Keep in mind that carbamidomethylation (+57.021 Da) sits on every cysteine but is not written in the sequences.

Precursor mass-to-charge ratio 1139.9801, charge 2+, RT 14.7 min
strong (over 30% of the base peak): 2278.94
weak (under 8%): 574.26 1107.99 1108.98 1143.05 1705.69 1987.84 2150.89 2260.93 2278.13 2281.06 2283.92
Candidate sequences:
  GAYPNAGPIEWDSEM[+15.9949]HGM[+15.9949]ER (prob. 60%)
Precursor neutral mass: 2277.946 Da
Annotation: 574.26 [b6] | 1107.99 [p-CH4SO++] | 1705.69 [y14] | 1987.84 [y17] | 2150.89 [y18] | 2278.94 [p]

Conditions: organism=Akkermansia muciniphila ATCC BAA-835. The sample: strain: ATCC BAA-835; treatment: monoculture; medium: BHI base medium; material: cell pellet; time: 24 h. Protein digestion was performed with trypsin. Data were collected on timsTOF Pro.